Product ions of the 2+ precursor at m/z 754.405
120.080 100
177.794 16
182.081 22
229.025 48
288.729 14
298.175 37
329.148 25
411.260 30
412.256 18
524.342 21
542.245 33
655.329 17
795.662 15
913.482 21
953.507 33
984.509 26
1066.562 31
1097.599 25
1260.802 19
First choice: QGLLPSLEDLLFY (90%)
Molecular formula: C72H110N14O21 | Theoretical neutral mass: 1506.7970 Da | Share of listed intensity explained: 63% | Backbone bonds with an ion: 5 of 12 | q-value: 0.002 | Protein: Glutaminase kidney isoform, mitochondrial (GLS, O94925) | Protein positions: 133-145 | Neutral mass: 1506.795 Da | Cleavage: one end was not made by the enzyme | Order not shown by the fragments: Q1-L4, P5-D9
Identified fragments: F immonium (120.080) | y1 (182.081) | int. LPS (298.175) | y2 (329.148) | int. LLPS (411.260) | b4 (412.256) | int. PSLED (542.245) | int. PSLEDL (655.329) | b9 (953.507) | b10 (1066.562)

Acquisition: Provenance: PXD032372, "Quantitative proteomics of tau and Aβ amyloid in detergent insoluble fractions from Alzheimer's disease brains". The sample material stems from Homo sapiens. Sample details: material: frontal cortex; clinical group: Alzheimer's disease. The digesting enzyme was trypsin. Instrument used: Orbitrap Eclipse. Fragmentation used: HCD.